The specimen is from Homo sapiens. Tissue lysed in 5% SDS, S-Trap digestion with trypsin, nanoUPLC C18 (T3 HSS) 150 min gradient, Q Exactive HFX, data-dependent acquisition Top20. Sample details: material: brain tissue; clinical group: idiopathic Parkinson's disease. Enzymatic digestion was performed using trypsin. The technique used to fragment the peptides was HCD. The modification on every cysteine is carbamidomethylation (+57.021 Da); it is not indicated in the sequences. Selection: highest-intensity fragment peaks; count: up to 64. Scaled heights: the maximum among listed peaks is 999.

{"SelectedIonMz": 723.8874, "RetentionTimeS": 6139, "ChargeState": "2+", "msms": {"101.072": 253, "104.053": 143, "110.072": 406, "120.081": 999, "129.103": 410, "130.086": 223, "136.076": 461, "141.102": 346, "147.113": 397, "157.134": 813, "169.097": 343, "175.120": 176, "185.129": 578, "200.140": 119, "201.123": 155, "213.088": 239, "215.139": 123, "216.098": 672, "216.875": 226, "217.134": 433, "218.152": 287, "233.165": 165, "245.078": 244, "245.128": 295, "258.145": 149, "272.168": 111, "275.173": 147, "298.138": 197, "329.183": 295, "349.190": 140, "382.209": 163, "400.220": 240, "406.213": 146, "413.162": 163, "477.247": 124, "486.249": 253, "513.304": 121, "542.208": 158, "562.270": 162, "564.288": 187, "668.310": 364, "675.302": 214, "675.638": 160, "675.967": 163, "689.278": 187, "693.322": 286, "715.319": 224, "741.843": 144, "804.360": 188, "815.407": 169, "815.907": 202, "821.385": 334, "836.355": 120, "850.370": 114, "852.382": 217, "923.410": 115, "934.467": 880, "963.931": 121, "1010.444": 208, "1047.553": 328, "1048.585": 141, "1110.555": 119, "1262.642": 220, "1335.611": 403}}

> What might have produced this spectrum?
#1 AISQILQESAMQK [0.99]

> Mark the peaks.
- immonium Q, 101.07
- immonium M, 104.05
- y1-H2O, 129.10
- y1-NH3, 130.09
- y1, 147.11
- a2, 157.13
- b2, 185.13
- y2-NH3, 258.15
- y2, 275.17
- int. ISQ, 329.18
- b4-H2O, 382.21
- b4, 400.22
- y3, 406.21
- y4, 477.25
- b5, 513.30
- y5, 564.29
- y6, 693.32
- y7-NH3, 804.36
- y7, 821.39
- y8, 934.47
- y9, 1047.55
- y11, 1262.64